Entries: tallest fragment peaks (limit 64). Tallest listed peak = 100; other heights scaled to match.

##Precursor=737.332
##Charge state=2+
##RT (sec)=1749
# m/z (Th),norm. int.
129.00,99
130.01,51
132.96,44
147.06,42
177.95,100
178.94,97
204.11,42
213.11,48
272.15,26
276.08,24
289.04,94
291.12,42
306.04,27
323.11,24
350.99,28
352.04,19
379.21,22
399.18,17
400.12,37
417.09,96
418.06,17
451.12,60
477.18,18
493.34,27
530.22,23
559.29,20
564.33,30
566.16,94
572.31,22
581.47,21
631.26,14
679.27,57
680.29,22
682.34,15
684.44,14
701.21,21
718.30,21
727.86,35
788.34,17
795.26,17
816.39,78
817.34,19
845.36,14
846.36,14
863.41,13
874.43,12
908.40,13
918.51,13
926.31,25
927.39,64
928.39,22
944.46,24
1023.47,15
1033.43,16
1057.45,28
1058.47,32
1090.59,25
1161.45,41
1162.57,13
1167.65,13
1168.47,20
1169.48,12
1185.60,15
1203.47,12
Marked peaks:
129.00  y1-H2O
132.96  a1
147.06  y1
204.11  y2
272.15  b2-NH3
289.04  b2
291.12  y3
399.18  b3-H2O
400.12  b3-NH3
417.09  b3
418.06  b3 13C
451.12  y4
530.22  b4
566.16  y5
679.27  y6
680.29  y6 13C
795.26  b6
816.39  y7
817.34  y7 13C
908.40  b7
944.46  y8
1023.47  b8
1057.45  y9
1168.47  y10-NH3
1169.48  y10-NH3 13C
1185.60  y10
Proposed sequence: C[+57.0215]QQIQHIDC[+57.0215]SGK
Reliability: 99%
Molecular formula: C58H96N20O21S2 | Calculated monoisotopic mass: 1472.6500 Da | Matched intensity: 50% | Bond coverage: 10 of 11 | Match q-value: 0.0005 | From protein: Clusterin (clu, A0A8M1PBT2) | Location: 303-314 | Taxon: Danio rerio | Observed mass: 1472.649 Da | Residues whose order the peaks leave open: C1-Q2

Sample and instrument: The analysed material came from Danio rerio. Protease used: trypsin. Spectra from LTQ Orbitrap, fragmentation method HCD. The fragment scans are low resolution (about ±0.5 m/z).